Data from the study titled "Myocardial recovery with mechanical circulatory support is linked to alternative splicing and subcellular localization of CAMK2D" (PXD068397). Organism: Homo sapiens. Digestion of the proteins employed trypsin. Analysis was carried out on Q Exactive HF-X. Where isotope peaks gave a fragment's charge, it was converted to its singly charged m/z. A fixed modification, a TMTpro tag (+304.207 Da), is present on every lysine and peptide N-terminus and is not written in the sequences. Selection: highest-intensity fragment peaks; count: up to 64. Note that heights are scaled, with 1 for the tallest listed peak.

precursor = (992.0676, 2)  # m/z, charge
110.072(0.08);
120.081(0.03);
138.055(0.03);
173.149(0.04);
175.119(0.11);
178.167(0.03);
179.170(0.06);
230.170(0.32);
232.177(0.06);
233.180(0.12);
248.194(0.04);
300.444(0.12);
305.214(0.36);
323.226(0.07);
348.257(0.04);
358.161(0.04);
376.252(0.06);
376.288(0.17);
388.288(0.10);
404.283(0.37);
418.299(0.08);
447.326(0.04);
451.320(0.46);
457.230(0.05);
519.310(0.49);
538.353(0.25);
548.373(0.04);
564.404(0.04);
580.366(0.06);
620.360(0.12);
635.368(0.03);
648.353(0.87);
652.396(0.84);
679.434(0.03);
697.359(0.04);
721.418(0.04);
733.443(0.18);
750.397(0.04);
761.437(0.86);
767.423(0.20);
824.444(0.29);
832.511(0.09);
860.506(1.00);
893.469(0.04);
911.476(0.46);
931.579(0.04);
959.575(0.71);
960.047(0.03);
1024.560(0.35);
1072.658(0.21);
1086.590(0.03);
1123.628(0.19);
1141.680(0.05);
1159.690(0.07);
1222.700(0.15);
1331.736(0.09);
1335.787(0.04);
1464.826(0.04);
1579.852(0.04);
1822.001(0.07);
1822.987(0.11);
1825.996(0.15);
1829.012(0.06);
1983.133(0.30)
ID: VDEIVVLSGDNSK
Estimated confidence: 0.99
Calculated monoisotopic mass: 1982.1181 Da
Error: +1.3 ppm
Share of listed intensity explained: 82%
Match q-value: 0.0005
Measured neutral mass: 1982.121 Da
Order taken from the database: none
Marked peaks:
| m/z | ion |
|---|---|
| 451.320 | y1 |
| 538.353 | y2 |
| 652.396 | y3 |
| 767.423 | y4 |
| 824.444 | y5 |
| 911.476 | y6 |
| 1024.560 | y7 |
| 1123.628 | y8 |
| 1222.700 | y9 |
| 1335.787 | y10 |
| 1464.826 | y11 |
| 1579.852 | y12 |
| 404.283 | b1 |
| 519.310 | b2 |
| 648.353 | b3 |
| 761.437 | b4 |
| 860.506 | b5 |
| 959.575 | b6 |
| 1072.658 | b7 |
| 1159.690 | b8 |
| 1331.736 | b10 |
| 635.368 | y3-17 |
| 750.397 | y4-17 |
| 893.469 | y6-18 |
| 1141.680 | b8-18 |
| 376.288 | a1 |
| 620.360 | a3 |
| 733.443 | a4 |
| 832.511 | a5 |
| 931.579 | a6 |
| 1983.133 | precursor |
| 358.161 | internal DEI |
| 457.230 | internal DEIV |
| 305.214 | cleaved tag |